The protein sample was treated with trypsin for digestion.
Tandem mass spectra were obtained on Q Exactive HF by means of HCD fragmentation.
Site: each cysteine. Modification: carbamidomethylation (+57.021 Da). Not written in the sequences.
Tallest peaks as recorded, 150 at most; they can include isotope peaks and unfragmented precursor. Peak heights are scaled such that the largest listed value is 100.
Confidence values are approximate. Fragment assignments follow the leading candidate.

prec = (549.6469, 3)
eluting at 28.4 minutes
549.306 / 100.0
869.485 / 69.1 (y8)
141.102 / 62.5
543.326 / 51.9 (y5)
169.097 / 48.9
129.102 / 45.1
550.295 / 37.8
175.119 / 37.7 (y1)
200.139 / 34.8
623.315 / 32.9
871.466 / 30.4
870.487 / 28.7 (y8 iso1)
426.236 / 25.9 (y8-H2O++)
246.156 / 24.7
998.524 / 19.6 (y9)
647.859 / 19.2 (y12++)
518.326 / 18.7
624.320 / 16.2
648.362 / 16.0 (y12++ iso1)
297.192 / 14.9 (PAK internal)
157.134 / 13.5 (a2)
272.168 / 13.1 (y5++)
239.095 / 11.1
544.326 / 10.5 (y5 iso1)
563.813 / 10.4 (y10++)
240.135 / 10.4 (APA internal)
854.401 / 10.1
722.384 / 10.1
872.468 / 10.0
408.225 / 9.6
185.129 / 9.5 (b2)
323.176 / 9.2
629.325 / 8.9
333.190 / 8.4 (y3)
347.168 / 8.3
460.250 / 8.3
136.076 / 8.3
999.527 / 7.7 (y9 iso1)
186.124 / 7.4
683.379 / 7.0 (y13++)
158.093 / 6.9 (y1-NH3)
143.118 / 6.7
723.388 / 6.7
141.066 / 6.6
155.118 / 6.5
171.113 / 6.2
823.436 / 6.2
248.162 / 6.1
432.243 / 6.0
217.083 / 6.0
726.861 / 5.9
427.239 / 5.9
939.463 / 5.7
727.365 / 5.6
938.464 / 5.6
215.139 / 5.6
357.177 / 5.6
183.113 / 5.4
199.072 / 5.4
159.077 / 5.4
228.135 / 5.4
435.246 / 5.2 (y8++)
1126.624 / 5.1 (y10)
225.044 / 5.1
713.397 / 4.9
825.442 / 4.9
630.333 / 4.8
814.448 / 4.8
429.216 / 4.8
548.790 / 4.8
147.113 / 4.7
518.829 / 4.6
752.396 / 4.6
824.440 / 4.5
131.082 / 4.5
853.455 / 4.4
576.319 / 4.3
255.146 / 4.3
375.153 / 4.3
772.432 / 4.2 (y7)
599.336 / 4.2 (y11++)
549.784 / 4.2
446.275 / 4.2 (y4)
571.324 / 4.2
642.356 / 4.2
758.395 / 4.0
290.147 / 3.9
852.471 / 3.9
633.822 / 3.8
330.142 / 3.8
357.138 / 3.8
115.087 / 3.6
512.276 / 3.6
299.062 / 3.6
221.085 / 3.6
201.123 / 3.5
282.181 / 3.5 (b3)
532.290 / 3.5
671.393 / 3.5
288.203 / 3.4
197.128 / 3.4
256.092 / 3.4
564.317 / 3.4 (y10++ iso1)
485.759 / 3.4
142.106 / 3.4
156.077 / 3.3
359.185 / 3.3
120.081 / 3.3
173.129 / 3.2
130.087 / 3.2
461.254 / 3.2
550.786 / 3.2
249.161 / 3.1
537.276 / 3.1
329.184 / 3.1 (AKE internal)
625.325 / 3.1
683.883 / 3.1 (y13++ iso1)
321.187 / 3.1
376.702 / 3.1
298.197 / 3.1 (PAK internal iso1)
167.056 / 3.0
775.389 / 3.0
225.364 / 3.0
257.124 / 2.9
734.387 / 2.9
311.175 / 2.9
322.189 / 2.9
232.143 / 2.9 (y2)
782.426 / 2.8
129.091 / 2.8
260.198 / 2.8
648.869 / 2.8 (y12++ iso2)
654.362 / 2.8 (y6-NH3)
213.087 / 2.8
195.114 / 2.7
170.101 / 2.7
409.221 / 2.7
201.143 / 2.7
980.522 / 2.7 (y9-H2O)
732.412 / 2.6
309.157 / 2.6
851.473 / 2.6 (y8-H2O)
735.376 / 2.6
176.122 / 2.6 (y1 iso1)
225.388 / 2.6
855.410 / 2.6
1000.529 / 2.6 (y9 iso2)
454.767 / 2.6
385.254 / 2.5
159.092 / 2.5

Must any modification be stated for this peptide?
No modifications to list.

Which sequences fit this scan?
LAPAPAKEPTQPLTGR (prob. 99%)

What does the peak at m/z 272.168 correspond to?
The peak at m/z 272.168 is the ion y5++, which here means the last 5 residues (PLTGR), charge 2+.